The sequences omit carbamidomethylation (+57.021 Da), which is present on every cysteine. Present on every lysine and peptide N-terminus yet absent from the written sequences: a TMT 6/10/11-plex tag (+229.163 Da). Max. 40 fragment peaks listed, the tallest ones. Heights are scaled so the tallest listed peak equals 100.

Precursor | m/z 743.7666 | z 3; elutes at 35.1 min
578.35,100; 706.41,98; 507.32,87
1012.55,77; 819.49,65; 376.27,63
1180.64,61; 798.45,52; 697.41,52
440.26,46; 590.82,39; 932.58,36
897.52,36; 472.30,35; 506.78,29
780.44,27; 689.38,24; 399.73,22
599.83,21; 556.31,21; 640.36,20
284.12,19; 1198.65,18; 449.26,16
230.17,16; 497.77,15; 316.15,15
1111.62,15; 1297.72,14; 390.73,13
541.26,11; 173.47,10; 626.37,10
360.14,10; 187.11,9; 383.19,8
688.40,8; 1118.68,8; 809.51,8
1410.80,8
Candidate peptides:
  IEPGATVDVSVLLQAMK [secure]
Mods: only the fixed ones
Formula: C94[13C]8H175N21[15N]2O29S
Theoretical neutral mass: 2228.2856 Da
Matched intensity: 78%
Taxon: Chaetomium thermophilum
Neutral mass: 2228.278 Da
Order not shown by the fragments: I1-E2, P3-G4
Peaks accounted for:
internal-VS 187.11
tag ion 230.17
internal-EPG 284.12
internal-TVD 316.15
y1 376.27
b2 472.30
y2 507.32
internal-PGATVD 541.26
y3 578.35
b4 626.37
y4-H2O 688.40
y4-NH3 689.38
b5 697.41
y4 706.41
b6-H2O 780.44
b6 798.45
y5 819.49
b7 897.52
y6 932.58
b8 1012.55
b9 1111.62
y8 1118.68
b10-H2O 1180.64
b10 1198.65
b11 1297.72
b12 1410.80

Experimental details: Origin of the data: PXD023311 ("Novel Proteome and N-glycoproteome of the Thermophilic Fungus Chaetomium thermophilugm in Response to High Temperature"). This one is from Thermochaetoides thermophila. Sample details: strain: CGMCC 3.17990; material: mycelium; medium: CCM medium; time: 3 days growth; temperature: 30, 50 and 55 °C mixed in one TMT set; fraction: 16. The protein sample was treated with trypsin for digestion. Instrument used: Q Exactive Plus. Fragmentation used: HCD.